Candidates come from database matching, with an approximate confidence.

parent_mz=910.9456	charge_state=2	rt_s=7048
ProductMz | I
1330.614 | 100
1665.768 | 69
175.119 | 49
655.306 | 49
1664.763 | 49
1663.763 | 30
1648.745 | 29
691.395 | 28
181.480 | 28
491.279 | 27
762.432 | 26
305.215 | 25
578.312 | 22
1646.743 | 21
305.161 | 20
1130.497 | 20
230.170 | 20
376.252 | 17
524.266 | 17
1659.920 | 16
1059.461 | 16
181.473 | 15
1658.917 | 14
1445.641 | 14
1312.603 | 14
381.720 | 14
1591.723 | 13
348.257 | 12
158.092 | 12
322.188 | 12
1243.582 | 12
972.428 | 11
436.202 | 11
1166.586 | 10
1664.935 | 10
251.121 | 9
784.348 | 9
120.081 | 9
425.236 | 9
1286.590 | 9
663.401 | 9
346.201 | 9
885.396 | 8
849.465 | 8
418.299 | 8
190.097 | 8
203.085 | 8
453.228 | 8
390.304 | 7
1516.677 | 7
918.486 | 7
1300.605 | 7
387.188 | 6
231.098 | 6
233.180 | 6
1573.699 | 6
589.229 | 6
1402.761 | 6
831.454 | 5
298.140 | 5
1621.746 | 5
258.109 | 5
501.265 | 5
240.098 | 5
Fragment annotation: 175.12: y1 +R, 322.19: y2 +F, 453.23: y3 +M, 524.27: y4 +A, 655.31: y5 +M, 784.35: y6 +E, 885.40: y7 +T, 972.43: y8 +S, 1059.46: y9 +S, 1130.50: y10 +A, 1243.58: y11 +L, 1330.61: y12 +S, 1445.64: y13 +D, 376.25: b1 +[+304.2071]-A, 491.28: b2 +D, 578.31: b3 +S, 691.40: b4 +L, 762.43: b5 +A, 849.47: b6 +S, 1166.59: b9 +STE, 158.09: y1-17, 305.16: y2-17, 436.20: y3-17, 1312.60: y12-18, 831.45: b6-18, 918.49: b7-18, 348.26: a1, 663.40: a4, 203.09: internal MA, 231.10: internal TE, 387.19: internal DSLA, 120.08: imm F, 305.22: intact tag
Sequence: [+304.2071]-ADSLASSTEMAMFR
Confidence in the match: confident
Could also be: none
Modified residues: a TMTpro tag on the N-terminus
Elemental formula: C70[13C]7H126N18[15N]2O26S2
Mass error: -0.1 ppm
Matched intensity: 58%
Cleavages seen: 13 of 13
Organism: Mus musculus
Precursor neutral mass: 1819.877 Da
Order not shown by the fragments: none

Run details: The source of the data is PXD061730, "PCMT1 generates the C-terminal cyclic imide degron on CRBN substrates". Species in the dataset: Homo sapiens and Mus musculus. Sample conditions: run type: fraction series; material: hippocampus; tmt channels: wild type and Crbn knockout mice (4 each); fraction: 7. Peptides were generated by digestion with trypsin. The measurements used Orbitrap Eclipse as the mass spectrometer and HCD for fragmentation.